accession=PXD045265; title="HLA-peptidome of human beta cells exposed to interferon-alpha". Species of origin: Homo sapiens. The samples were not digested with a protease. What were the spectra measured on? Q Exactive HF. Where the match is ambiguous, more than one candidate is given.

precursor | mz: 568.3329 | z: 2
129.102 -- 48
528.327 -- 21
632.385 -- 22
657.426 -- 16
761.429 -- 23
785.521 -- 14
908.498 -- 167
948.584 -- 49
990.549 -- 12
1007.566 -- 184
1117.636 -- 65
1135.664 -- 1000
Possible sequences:
1) KVFEKSRNK (confidence 0.99)
Precursor mass error: +0.3 ppm | Matched intensity: 90% | Source protein: Syntaxin-binding protein 5 (STXBP5, Q5T5C0) | Position in protein: 480-488 | Species: Homo sapiens
Matched peaks: 129.102 y1-H2O | 632.385 b5 | 761.429 y6 | 908.498 y7 | 990.549 y8-NH3 | 1007.566 y8 | 1135.664 p